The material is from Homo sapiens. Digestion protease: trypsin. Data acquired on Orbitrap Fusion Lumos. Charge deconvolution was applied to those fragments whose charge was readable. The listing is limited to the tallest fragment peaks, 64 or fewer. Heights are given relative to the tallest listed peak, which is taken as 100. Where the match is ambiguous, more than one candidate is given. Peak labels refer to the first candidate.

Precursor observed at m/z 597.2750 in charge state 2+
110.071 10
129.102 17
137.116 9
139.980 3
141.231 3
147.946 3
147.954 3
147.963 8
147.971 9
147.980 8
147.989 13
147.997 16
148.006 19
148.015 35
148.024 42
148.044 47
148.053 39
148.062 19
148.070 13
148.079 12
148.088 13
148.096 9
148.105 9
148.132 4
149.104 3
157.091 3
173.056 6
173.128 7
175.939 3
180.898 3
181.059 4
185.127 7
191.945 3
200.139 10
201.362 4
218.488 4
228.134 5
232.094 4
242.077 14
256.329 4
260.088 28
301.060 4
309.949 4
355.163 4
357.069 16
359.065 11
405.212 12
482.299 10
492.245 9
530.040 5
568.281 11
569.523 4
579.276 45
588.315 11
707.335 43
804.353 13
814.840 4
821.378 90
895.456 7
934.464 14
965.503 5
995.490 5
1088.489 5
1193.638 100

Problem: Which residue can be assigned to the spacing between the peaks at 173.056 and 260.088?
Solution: The step is 87.032; serine (S) has residue mass 87.032 and matches it.

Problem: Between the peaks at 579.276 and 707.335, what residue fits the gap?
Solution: A residue mass of 128.059, that of glutamine (Q), matches the observed gap of 128.059.

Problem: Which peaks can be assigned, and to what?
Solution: 185.127 y1 +R[Label:13C(6)15N(4)], 405.212 y3 +GY, 492.245 y4 +S, 579.276 y5 +S, 707.335 y6 +Q, 821.378 y7 +N, 934.464 y8 +L, 173.056 b2 +DG, 260.088 b3 +S, 804.353 y7-NH3, 242.077 b3-H2O, 355.163 b4-H2O, 232.094 a3

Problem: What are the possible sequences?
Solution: DGSLNQSSGYR[Label:13C(6)15N(4)]
Reliability: 0.99
Competing matches: -

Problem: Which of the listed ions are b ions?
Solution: b2 and b3.

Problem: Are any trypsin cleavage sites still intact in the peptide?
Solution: None were missed.

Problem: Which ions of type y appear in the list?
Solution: y1, y3, y4, y5, y6, y7 and y8.

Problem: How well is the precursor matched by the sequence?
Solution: Calculated m/z: 597.2747; error: +0.5 ppm.